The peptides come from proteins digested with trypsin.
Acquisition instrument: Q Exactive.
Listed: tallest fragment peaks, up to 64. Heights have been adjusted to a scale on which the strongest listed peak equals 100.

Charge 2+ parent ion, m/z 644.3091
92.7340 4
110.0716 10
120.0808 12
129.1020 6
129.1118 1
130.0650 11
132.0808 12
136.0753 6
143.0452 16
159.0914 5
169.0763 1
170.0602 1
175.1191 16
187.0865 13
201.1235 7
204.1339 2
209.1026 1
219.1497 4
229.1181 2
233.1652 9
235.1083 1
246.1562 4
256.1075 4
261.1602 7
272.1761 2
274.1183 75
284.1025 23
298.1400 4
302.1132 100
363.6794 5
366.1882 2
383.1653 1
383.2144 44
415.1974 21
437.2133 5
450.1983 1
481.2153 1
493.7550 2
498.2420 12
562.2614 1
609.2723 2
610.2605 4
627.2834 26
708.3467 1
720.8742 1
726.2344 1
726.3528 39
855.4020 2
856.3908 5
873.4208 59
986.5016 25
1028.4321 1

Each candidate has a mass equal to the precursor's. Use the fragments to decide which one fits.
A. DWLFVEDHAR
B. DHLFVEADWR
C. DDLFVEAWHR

(A)
Matches (b and y ions) = 14 for A, 1 for B and 1 for C.

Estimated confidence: confident
What each peak is: 175.1191 -> y1, 246.1562 -> y2, 383.2144 -> y3, 498.2420 -> y4, 627.2834 -> y5, 726.3528 -> y6, 363.6794 -> y6++, 873.4208 -> y7, 437.2133 -> y7++, 986.5016 -> y8, 493.7550 -> y8++, 302.1132 -> b2, 415.1974 -> b3, 562.2614 -> b4, 366.1882 -> y3-NH3, 481.2153 -> y4-NH3, 609.2723 -> y5-H2O, 610.2605 -> y5-NH3, 708.3467 -> y6-H2O, 855.4020 -> y7-H2O, 856.3908 -> y7-NH3, 284.1025 -> b2-H2O, 274.1183 -> a2, 201.1235 -> internal-VE-CO, 209.1026 -> internal-HA, 229.1181 -> internal-VE, 233.1652 -> internal-LF-CO, 261.1602 -> internal-LF, 110.0716 -> imm H, 120.0808 -> imm F, 129.1118 -> imm R, 159.0914 -> imm W